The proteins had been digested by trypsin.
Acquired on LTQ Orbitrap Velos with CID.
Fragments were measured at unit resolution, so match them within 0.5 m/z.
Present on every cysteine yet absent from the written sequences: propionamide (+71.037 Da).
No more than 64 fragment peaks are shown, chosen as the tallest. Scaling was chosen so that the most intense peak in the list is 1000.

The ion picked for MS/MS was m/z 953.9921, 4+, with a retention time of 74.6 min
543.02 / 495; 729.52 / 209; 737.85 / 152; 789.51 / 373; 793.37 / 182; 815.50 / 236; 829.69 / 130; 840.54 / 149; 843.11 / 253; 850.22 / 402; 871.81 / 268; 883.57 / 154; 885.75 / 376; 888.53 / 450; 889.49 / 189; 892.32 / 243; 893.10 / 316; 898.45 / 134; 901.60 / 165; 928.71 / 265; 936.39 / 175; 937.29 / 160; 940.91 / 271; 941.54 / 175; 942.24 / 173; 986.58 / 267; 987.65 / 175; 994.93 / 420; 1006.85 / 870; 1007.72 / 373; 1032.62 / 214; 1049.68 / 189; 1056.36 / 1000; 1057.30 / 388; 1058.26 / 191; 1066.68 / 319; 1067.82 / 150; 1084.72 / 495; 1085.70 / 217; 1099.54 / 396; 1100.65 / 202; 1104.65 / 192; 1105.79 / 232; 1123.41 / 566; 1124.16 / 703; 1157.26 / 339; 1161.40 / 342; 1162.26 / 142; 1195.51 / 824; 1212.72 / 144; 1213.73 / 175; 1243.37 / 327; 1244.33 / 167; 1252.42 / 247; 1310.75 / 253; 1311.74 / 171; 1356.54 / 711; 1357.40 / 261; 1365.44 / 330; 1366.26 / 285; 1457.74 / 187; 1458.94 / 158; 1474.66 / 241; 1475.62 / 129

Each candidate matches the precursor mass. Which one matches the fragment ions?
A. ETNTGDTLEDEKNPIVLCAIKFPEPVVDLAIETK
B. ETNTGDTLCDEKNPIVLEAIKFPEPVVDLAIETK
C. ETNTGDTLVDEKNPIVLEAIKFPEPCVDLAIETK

Option B: ETNTGDTLCDEKNPIVLEAIKFPEPVVDLAIETK. b and y ions matched to peaks: 21 for A, 26 for B and 11 for C.

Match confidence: 99%
Fragment annotation: 543.02 (y10++); 729.52 (y13++); 789.51 (y7); 815.50 (b8-NH3); 850.22 (y15++); 885.75 (y16++); 888.53 (y8); 889.49 (y8 iso1); 898.45 (y24+++); 901.60 (b16++); 994.93 (y26+++); 1006.85 (y18++); 1032.62 (y27+++); 1056.36 (y19++); 1084.72 (y10); 1085.70 (y10 iso1); 1105.79 (b20-H2O++); 1123.41 (y30+++); 1157.26 (y31+++); 1161.40 (y21++); 1213.73 (y11); 1243.37 (b22-H2O++); 1252.42 (b22++); 1310.75 (y12); 1311.74 (y12 iso1); 1365.44 (b24++); 1457.74 (y13); 1474.66 (b13-H2O); 1475.62 (b13-H2O iso1)